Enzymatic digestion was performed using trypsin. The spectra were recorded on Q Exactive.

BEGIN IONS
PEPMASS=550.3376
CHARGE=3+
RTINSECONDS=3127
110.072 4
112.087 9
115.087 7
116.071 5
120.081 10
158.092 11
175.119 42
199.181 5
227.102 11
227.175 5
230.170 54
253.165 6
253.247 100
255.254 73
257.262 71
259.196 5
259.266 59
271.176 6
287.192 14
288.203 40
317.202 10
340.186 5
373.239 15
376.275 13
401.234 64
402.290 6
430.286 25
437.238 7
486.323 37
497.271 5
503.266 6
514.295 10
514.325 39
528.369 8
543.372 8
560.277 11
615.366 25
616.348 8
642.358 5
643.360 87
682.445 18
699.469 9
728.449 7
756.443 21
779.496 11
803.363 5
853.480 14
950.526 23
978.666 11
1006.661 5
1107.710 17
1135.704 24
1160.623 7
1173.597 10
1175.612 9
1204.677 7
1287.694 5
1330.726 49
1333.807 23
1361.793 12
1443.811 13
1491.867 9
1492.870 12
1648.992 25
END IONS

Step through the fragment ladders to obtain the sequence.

With a charge of 3+, the precursor at m/z 550.3376 amounts to 1647.991 Da as a neutral molecule.

y-ion ladder, read starting at the C-terminus, from H2O plus a proton (19.018):
y1 175.119: +156.101 = R
y2 288.203: +113.084 = L/I
y4 514.295: +226.092 = possibly E + P
y(n) 853.480: +339.185 = residues not identified by this step
y(n) 950.526: +97.046 = P
Taking the last y ion from MH+ leaves 698.47 = residues not identified by this step

b ions, from the N-terminus, starting at a proton (1.007):
b1 317.202: +316.195 = S with the terminal +229.16
b2 430.286: +113.084 = L/I
b3 543.372: +113.086 = L/I
b4 699.469: +156.097 = R
b(n) 1006.661: +307.192 = residues not identified by this step
b(n) 1135.704: +129.043 = E
b(n) 1361.793: +226.089 = possibly E + P
From the final b ion to the full peptide (MH+, water subtracted): 269.19 = possibly L/I + R

Across the two ladders, b 1006.661 to the complement of y 853.480: 210.14 = possibly L/I + P

So far the sequence reads [TMT6plex]-SLLRP<gap 210.14>E<gap 226.089>LR, with masses in place of the unread parts. Each L may be isoleucine.

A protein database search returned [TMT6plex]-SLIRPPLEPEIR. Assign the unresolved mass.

210.14 = PL (calculated 210.137)
226.089 = PE (calculated 226.095)
Total: 1647.987 Da calculated, 1647.991 Da from the precursor.

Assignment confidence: 99%
Fragment assignments:
- 112.09: imm R-NH3
- 158.09: y1-NH3
- 175.12: y1
- 230.17: cleaved tag
- 271.18: y2-NH3
- 288.20: y2
- 317.20: b1
- 340.19: int(PLE)
- 402.29: a2
- 430.29: b2
- 437.24: int(PPLE)
- 497.27: y4-NH3
- 514.30: y4
- 543.37: b3
- 682.45: b4-NH3
- 699.47: b4
- 779.50: b5-NH3
- 853.48: y7
- 950.53: y8
- 978.67: a7
- 1006.66: b7
- 1107.71: a8
- 1135.70: b8
- 1333.81: a10
- 1361.79: b10
- 1648.99: precursor